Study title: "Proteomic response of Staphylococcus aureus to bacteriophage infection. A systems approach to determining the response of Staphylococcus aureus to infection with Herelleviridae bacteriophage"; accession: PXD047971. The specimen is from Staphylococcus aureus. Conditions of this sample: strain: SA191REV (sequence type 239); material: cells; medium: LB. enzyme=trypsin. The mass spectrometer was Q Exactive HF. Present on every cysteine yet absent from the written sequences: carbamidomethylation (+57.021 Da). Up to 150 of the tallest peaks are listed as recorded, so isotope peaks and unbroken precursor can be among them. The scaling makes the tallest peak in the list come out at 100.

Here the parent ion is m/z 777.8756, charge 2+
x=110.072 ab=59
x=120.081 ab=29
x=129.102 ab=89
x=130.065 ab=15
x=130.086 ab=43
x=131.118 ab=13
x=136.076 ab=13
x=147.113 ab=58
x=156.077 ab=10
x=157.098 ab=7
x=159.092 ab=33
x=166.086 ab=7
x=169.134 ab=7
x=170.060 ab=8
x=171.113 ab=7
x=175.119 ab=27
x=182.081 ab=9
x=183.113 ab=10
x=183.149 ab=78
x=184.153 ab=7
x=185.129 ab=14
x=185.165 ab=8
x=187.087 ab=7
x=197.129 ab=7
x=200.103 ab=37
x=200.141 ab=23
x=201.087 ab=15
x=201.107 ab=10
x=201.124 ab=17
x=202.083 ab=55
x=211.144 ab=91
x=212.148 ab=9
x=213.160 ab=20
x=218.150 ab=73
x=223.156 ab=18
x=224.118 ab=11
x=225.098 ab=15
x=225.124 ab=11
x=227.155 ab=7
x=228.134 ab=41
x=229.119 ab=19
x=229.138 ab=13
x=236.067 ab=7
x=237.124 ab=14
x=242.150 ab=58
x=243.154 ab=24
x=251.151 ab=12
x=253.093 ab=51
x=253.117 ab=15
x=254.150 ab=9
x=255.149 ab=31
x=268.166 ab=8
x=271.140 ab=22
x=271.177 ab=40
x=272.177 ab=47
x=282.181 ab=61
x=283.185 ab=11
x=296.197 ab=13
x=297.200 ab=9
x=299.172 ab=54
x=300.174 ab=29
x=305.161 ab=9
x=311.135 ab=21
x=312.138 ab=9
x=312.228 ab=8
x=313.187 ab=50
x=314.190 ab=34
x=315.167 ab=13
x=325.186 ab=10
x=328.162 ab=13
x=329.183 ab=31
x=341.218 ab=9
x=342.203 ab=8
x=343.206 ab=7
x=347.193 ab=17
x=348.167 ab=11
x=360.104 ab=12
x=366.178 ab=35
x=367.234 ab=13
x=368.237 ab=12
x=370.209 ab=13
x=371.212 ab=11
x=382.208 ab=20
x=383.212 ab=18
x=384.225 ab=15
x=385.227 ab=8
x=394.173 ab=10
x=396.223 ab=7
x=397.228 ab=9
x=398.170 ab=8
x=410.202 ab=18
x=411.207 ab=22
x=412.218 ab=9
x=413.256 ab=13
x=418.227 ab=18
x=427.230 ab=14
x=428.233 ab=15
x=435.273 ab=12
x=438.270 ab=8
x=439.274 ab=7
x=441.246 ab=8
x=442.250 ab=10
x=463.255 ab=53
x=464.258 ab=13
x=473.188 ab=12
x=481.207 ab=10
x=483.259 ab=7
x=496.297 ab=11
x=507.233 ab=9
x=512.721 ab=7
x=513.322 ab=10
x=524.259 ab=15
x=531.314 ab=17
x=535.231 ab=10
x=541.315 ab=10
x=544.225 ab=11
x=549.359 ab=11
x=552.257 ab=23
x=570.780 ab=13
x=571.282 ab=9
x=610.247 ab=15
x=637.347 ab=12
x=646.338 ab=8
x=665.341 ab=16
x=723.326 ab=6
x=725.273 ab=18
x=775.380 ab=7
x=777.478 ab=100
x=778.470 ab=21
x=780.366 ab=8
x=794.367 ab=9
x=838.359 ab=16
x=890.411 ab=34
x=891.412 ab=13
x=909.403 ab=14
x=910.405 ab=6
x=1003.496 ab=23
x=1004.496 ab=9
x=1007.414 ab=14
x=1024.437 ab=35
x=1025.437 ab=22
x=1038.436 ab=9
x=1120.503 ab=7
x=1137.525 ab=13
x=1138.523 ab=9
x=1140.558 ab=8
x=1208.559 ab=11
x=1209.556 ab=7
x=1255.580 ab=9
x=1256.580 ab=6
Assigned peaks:
147.11  y1 +K
218.15  y2 +A
347.19  y3 +E
418.23  y4 +A
531.31  y5 +L
646.34  y6 +D
775.38  y7 +E
890.41  y8 +D
1003.50  y9 +I
1140.56  y10 +H
570.78  y10 2+
1255.58  y11 +D
552.26  b4
665.34  b5 +I
780.37  b6 +D
909.40  b7 +E
1024.44  b8 +D
512.72  b8 2+
1137.53  b9 +L
1208.56  b10 +A
129.10  y1-H2O
130.09  y1-NH3
200.14  y2-H2O
201.12  y2-NH3
329.18  y3-H2O
272.18  a2
524.26  a4
637.35  a5
360.10  internal-DED
366.18  internal-LDH
473.19  internal-IDED
481.21  internal-DHID
110.07  imm H
159.09  imm W
571.28  y10 2+ isotope
891.41  y8 isotope
910.41  b7 isotope
1004.50  y9 isotope
1025.44  b8 isotope
1138.52  b9 isotope
1209.56  b10 isotope
1256.58  y11 isotope
Leading candidate: WLDHIDEDLAEAK
Reliability: 99%
Modifications: none | Calculated monoisotopic mass: 1553.7362 Da | Matched intensity: 32% | Measured neutral mass: 1553.737 Da | Specificity: one end was not made by the enzyme